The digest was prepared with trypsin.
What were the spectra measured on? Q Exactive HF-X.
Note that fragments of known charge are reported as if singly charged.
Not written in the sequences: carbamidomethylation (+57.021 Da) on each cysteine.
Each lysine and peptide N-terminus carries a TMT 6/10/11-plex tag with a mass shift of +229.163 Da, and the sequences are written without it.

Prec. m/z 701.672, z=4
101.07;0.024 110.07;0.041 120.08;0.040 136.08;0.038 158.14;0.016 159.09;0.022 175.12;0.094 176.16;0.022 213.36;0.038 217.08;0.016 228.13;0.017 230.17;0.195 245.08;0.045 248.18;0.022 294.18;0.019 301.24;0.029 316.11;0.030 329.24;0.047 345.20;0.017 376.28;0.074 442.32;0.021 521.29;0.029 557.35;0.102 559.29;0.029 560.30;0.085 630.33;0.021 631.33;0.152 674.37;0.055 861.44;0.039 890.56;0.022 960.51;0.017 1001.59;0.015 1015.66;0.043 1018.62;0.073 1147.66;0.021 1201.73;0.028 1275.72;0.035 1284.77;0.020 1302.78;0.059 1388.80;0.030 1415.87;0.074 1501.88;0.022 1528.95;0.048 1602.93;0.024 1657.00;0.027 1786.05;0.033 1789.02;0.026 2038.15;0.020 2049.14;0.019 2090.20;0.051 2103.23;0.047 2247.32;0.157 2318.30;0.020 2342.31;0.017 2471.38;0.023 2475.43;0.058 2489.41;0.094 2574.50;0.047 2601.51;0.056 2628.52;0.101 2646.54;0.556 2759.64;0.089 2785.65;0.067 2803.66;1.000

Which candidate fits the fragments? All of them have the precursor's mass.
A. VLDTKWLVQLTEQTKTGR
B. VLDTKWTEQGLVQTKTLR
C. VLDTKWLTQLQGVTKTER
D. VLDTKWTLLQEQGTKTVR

D

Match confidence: 0.99
Annotated peaks:
y1: 175.12
y6: 890.56
y7: 1018.62
y8: 1147.66
y9: 1275.72
y10: 1388.80
y11: 1501.88
y12: 1602.93
y13: 1789.02
y15: 2247.32
y17: 2475.43
b1: 329.24
b2: 442.32
b3: 557.35
b5: 1015.66
b6: 1201.73
b7: 1302.78
b8: 1415.87
b9: 1528.95
b10: 1657.00
b11: 1786.05
y7-17: 1001.59
b7-18: 1284.77
a1: 301.24
precursor: 2803.66
immonium Q: 101.07
immonium W: 159.09
cleaved tag: 230.17